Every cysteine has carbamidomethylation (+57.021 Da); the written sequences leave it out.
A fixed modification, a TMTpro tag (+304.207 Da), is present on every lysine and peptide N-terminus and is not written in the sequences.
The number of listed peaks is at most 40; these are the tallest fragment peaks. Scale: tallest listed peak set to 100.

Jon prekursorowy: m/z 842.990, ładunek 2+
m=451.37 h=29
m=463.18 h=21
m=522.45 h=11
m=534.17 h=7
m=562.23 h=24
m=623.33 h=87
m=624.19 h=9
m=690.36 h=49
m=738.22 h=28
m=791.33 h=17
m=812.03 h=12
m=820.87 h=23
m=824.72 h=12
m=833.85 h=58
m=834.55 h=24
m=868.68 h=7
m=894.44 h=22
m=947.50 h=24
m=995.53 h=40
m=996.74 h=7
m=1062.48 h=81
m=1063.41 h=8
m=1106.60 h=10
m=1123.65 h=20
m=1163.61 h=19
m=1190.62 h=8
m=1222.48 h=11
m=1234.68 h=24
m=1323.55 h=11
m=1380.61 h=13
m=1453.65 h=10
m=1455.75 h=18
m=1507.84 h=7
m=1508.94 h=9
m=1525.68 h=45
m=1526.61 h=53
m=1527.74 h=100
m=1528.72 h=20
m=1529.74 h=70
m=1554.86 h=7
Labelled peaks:
451.37,y_1
463.18,b_2
522.45,y_2
534.17,a_3
562.23,b_3 or y_8^2
623.33,y_3
624.19,y_3 13C
690.36,b_4
791.33,b_5
833.85,p-18^2
894.44,y_6
947.50,b_7
995.53,y_7
1062.48,b_8
1063.41,b_8 13C
1106.60,y_8-17
1123.65,y_8
1163.61,b_9
1234.68,b_10
1323.55,y_10
Leading candidate: GTVQTGVDTAK
Probability: 99%
Elemental formula: C60[13C]14H127N15[15N]4O24
Calculated monoisotopic mass: 1683.9652 Da
Share of listed intensity explained: 54%
Cleavages seen: 9 of 10
Source protein: Perilipin-4 (PLIN4, Q96Q06)
Protein's organism: Homo sapiens
Observed mass: 1683.965 Da
Residues whose order the peaks leave open: G6-V7

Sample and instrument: Source species: Homo sapiens. The protease here was trypsin. Instrument: Orbitrap Fusion Lumos; fragmentation: CID. Fragments were measured at unit resolution, so match them within 0.5 m/z.